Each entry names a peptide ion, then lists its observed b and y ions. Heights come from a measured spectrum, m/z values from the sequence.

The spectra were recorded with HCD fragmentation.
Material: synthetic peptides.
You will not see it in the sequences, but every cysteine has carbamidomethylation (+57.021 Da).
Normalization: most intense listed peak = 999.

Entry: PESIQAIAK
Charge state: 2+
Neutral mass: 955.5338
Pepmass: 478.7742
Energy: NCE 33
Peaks
147.113 [11] [y1]
227.103 [316] [b2]
427.219 [81] [b4]
730.446 [999] [y7]
859.488 [849] [y8]

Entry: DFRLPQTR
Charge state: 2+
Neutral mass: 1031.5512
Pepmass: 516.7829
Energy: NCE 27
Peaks
175.119 [25] [y1]
263.103 [9] [b2]
276.167 [2] [y2]
385.735 [13] [y6^2]
419.204 [16] [b3]
429.727 [2] [b7^2]
459.269 [999] [y7^2]
501.278 [44] [y4]
532.288 [17] [b4]
614.362 [27] [y5]
757.399 [11] [b6]
858.447 [13] [b7]

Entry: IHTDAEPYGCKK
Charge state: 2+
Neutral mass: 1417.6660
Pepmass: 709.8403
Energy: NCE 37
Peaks
147.113 [92] [y1]
251.150 [999] [b2]
275.208 [116] [y2]
352.198 [111] [b3]
492.260 [301] [y4]
653.298 [126] [y11^2]
752.376 [609] [y6]
952.456 [179] [y8]
1067.483 [225] [y9]
1168.530 [391] [y10]

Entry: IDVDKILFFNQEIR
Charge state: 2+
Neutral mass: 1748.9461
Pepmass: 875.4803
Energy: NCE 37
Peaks
175.119 [177] [y1]
229.118 [355] [b2]
288.203 [189] [y2]
328.187 [57] [b3]
399.242 [11] [b7^2]
417.246 [26] [y3]
443.214 [130] [b4]
477.246 [9] [y7^2]
545.304 [39] [y4]
571.309 [95] [b5]
654.377 [15] [y10^2]
659.347 [112] [y5]
684.393 [131] [b6]
797.477 [23] [b7]
806.416 [278] [y6]
953.484 [596] [y7]
1066.568 [999] [y8]
1179.652 [522] [y9]
1307.747 [100] [y10]
1422.774 [92] [y11]
1521.842 [23] [y12]
1636.869 [9] [y13]

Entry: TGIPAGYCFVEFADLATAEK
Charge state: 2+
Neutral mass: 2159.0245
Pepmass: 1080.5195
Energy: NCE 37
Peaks
147.113 [291] [y1]
272.160 [103] [b3]
276.155 [414] [y2]
347.193 [434] [y3]
448.240 [999] [y4]
519.277 [740] [y5]
632.361 [702] [y6]
747.388 [353] [y7]
818.425 [281] [y8]
965.494 [423] [y9]
1094.536 [394] [y10]
1193.605 [236] [y11]
1340.673 [146] [y12]
1500.704 [185] [y13]

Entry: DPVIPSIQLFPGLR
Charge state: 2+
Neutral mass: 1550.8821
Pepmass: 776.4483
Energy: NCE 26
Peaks
175.119 [5] [y1]
213.087 [31] [b2]
288.203 [1] [y2]
312.155 [622] [b3]
345.224 [3] [y3]
415.748 [1] [y7^2]
425.239 [276] [b4]
442.277 [43] [y4]
472.290 [2] [y8^2]
522.292 [6] [b5]
564.332 [210] [y10^2]
589.346 [28] [y5]
609.324 [3] [b6]
620.874 [78] [y11^2]
702.430 [19] [y6]
718.935 [7] [y13^2]
722.408 [6] [b7]
830.488 [42] [y7]
850.467 [4] [b8]
943.572 [13] [y8]
963.551 [9] [b9]
1030.604 [23] [y9]
1110.619 [14] [b10]
1127.657 [999] [y10]
1207.672 [1] [b11]
1240.741 [55] [y11]
1339.810 [9] [y12]